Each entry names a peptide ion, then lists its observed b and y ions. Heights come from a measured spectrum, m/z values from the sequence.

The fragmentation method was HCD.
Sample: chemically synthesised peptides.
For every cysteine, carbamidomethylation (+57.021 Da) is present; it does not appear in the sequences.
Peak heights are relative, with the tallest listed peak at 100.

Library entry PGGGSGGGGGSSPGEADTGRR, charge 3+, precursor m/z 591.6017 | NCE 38
155.081 / 17 (b2)
175.119 / 14 (y1)
212.103 / 13 (b3)
245.148 / 23 (y4^2)
269.124 / 11 (b4)
338.180 / 5 (y6^2)
356.156 / 3 (b5)
388.242 / 2 (y3)
479.739 / 15 (y9^2)
489.289 / 24 (y4)
523.255 / 6 (y10^2)
566.771 / 4 (y11^2)
595.281 / 7 (y12^2)
623.792 / 9 (y13^2)
652.303 / 15 (y14^2)
675.353 / 4 (y6)
680.814 / 24 (y15^2)
709.324 / 39 (y16^2)
752.840 / 19 (y17^2)
781.351 / 14 (y18^2)
809.862 / 34 (y19^2)
838.373 / 100 (y20^2)
861.417 / 2 (y8)
958.470 / 3 (y9)

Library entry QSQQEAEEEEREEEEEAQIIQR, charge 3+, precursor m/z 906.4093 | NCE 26
175.119 / 13 (y1)
216.098 / 19 (b2)
303.178 / 16 (y2)
329.206 / 1 (y5^2)
344.156 / 31 (b3)
364.724 / 1 (y6^2)
416.262 / 25 (y3)
429.246 / 1 (y7^2)
472.215 / 6 (b4)
493.767 / 1 (y8^2)
529.346 / 20 (y4)
601.258 / 6 (b5)
657.404 / 23 (y5)
672.295 / 3 (b6)
672.787 / 1 (b11^2)
728.441 / 28 (y6)
737.308 / 2 (b12^2)
765.381 / 18 (y12^2)
801.337 / 2 (b7)
801.829 / 2 (b13^2)
829.903 / 26 (y13^2)
857.484 / 18 (y7)
866.351 / 3 (b14^2)
894.424 / 45 (y14^2)
930.380 / 1 (b8)
930.872 / 2 (b15^2)
958.945 / 49 (y15^2)
986.527 / 17 (y8)
995.393 / 2 (b16^2)
1023.467 / 57 (y16^2)
1030.912 / 2 (b17^2)
1058.985 / 100 (y17^2)
1094.941 / 2 (b18^2)
1123.506 / 70 (y18^2)
1151.483 / 2 (b19^2)
1187.536 / 42 (y19^2)
1244.612 / 5 (y10)
1251.565 / 21 (y20^2)
1295.081 / 15 (y21^2)
1373.654 / 2 (y11)

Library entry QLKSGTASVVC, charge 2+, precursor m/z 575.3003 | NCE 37
179.048 / 100 (y1)
242.150 / 2 (b2)
278.117 / 27 (y2)
343.695 / 1 (b7^2)
370.245 / 1 (b3)
387.211 / 2 (b8^2)
457.277 / 1 (b4)
615.346 / 1 (b6)
686.383 / 3 (b7)
773.415 / 8 (b8)
872.484 / 5 (b9)
908.451 / 1 (y9)
971.552 / 1 (b10)

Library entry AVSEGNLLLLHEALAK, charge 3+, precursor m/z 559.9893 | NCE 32
147.113 / 24 (y1)
171.113 / 92 (b2)
218.150 / 30 (y2)
258.145 / 10 (b3)
331.234 / 10 (y3)
334.690 / 6 (y6^2)
387.187 / 1 (b4)
391.232 / 6 (y7^2)
402.271 / 17 (y4)
447.774 / 9 (y8^2)
504.316 / 14 (y9^2)
531.314 / 19 (y5)
558.252 / 1 (b6)
560.858 / 10 (y10^2)
617.880 / 9 (y11^2)
646.390 / 56 (y12^2)
668.373 / 49 (y6)
671.336 / 1 (b7)
710.912 / 14 (y13^2)
754.428 / 100 (y14^2)
766.428 / 2 (b15^2)
781.457 / 51 (y7)
784.420 / 1 (b8)
803.962 / 2 (y15^2)
894.541 / 59 (y8)
1007.625 / 41 (y9)
1120.709 / 10 (y10)
1234.752 / 2 (y11)
1291.773 / 9 (y12)

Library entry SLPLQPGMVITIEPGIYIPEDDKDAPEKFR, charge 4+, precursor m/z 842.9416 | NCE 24
175.119 / 1 (y1)
201.123 / 4 (b2)
298.176 / 1 (b3)
411.260 / 2 (b4)
539.319 / 8 (b5)
664.002 / 54 (y17^3)
707.016 / 4 (y18^3)
723.847 / 15 (y12^2)
747.415 / 1 (y6)
778.393 / 3 (y20^3)
780.389 / 7 (y13^2)
824.433 / 5 (b8)
861.920 / 15 (y14^2)
918.462 / 3 (y15^2)
923.502 / 5 (b9)
944.149 / 26 (y25^3)
946.973 / 9 (y16^2)
995.499 / 100 (y17^2)
1036.586 / 6 (b10)
1056.881 / 9 (y28^3)
1060.021 / 23 (y18^2)
1116.563 / 7 (y19^2)
1137.634 / 1 (b11)
1167.087 / 14 (y20^2)
1223.629 / 5 (y21^2)
1379.760 / 3 (b13)
1415.720 / 4 (y25^2)
1446.686 / 2 (y12)

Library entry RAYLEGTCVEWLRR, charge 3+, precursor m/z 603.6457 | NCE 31
175.119 / 99 (y1)
222.656 / 5 (y3^2)
315.695 / 94 (y4^2)
317.171 / 6 (b5^2)
331.220 / 7 (y2)
380.217 / 8 (y5^2)
391.209 / 7 (b3)
429.751 / 12 (y6^2)
444.304 / 7 (y3)
504.293 / 18 (b4)
509.766 / 14 (y7^2)
560.290 / 4 (y8^2)
588.801 / 96 (y9^2)
630.383 / 20 (y4)
633.336 / 49 (b5)
653.322 / 10 (y10^2)
683.316 / 5 (b11^2)
690.357 / 22 (b6)
709.864 / 14 (y11^2)
759.426 / 19 (y5)
791.396 / 63 (y12^2)
791.405 / 63 (b7)
817.909 / 83 (b13^2)
826.914 / 100 (y13^2)
951.435 / 30 (b8)
1050.504 / 13 (b9)
1179.546 / 32 (b10)

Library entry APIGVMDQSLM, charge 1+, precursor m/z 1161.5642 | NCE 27
339.203 / 40 (b4)
438.271 / 67 (b5)
569.312 / 70 (b6)
684.339 / 100 (b7)
812.397 / 84 (b8)
899.429 / 46 (b9)
1012.513 / 84 (b10)

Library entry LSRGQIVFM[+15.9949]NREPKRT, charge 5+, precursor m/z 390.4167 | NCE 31
120.066 / 45 (y1)
201.123 / 11 (b2)
251.161 / 28 (y4^2)
271.656 / 3 (b5^2)
276.167 / 6 (y2)
398.873 / 4 (y9^3)
404.262 / 13 (y3)
431.896 / 8 (y10^3)
450.754 / 11 (y7^2)
501.314 / 12 (y4)
524.272 / 20 (y8^2)
542.305 / 69 (b5)
558.303 / 4 (b14^3)
597.806 / 100 (y9^2)
647.340 / 33 (y10^2)
655.389 / 5 (b6)
703.882 / 3 (y11^2)

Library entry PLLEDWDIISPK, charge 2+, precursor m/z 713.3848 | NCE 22
147.113 / 5 (y1)
211.144 / 100 (b2)
244.166 / 42 (y2)
324.228 / 53 (b3)
331.198 / 75 (y3)
444.282 / 12 (y4)
453.271 / 35 (b4)
557.366 / 15 (y5)
568.298 / 28 (b5)
608.316 / 15 (y10^2)
664.858 / 11 (y11^2)
672.393 / 12 (y6)
754.377 / 10 (b6)
858.472 / 28 (y7)
869.404 / 8 (b7)
973.499 / 40 (y8)
982.488 / 11 (b8)
1095.572 / 24 (b9)
1102.542 / 50 (y9)
1182.604 / 14 (b10)
1215.626 / 86 (y10)
1328.710 / 7 (y11)